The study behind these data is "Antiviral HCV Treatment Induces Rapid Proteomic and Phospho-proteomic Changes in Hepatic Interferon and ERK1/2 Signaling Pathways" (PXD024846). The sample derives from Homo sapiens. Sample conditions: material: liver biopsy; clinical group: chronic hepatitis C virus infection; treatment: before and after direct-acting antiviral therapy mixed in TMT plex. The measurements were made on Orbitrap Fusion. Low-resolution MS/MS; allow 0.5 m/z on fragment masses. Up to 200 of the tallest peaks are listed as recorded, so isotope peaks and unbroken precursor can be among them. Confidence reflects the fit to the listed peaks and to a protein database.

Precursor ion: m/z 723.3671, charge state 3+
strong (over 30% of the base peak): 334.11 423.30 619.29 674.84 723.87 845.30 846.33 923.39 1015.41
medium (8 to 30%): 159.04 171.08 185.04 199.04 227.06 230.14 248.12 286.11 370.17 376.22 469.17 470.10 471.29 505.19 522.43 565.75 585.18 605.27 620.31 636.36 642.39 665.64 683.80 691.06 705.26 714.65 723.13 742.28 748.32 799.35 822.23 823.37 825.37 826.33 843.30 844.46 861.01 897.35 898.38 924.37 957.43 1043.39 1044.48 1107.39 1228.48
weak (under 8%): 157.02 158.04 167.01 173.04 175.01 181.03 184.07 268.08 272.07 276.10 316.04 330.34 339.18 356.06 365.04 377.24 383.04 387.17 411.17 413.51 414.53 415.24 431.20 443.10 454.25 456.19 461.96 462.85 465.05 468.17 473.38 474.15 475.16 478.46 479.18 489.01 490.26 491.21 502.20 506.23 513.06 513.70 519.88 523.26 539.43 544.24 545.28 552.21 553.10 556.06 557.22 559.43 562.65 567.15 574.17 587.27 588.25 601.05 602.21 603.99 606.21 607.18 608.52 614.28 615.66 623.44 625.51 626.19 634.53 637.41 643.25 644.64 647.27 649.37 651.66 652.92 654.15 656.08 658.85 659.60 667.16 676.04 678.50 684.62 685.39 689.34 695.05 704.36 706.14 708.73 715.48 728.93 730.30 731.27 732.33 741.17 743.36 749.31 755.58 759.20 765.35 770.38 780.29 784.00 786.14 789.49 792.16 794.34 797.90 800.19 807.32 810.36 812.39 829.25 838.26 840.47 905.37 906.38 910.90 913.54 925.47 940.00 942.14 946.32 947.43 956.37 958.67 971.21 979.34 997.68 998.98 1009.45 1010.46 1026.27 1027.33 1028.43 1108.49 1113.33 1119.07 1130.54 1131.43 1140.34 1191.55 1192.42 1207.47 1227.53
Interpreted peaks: y1+ = 376.22, y2+ = 505.19, y3+ = 619.29, y4+ = 748.32, y5+ = 845.30, y5++ = 423.30, y7+ = 1043.39, y7++ = 522.43, y8+ = 1130.54, y8++ = 565.75, y9+ = 1227.53, y11++ = 714.65, b3+ = 567.15, b15++ = 897.35, b3-H3PO4+ = 469.17, b6-H3PO4+ = 742.28, b7-H3PO4+ = 843.30, b7-H2O+ = 923.39, p-H3PO4+++ = 691.06, y1+ 13C = 377.24, y2+ 13C = 506.23, y3+ 13C = 620.31, b6-H3PO4+ 13C = 743.36, y4+ 13C = 749.31, b7-H2O+ 13C = 924.37
Call: (tmt)-GS(ph)LSSVTPSPTPENEK(tmt)
Estimated probability: 0.90
Could also be: (tmt)-GSLS(ph)SVTPSPTPENEK(tmt) (0.05)
These differ only in where the modification sits.
Elemental formula: C84[13C]8H153N20[15N]2O35P; Calculated mass: 2167.0815 Da; Observed mass: 2167.079 Da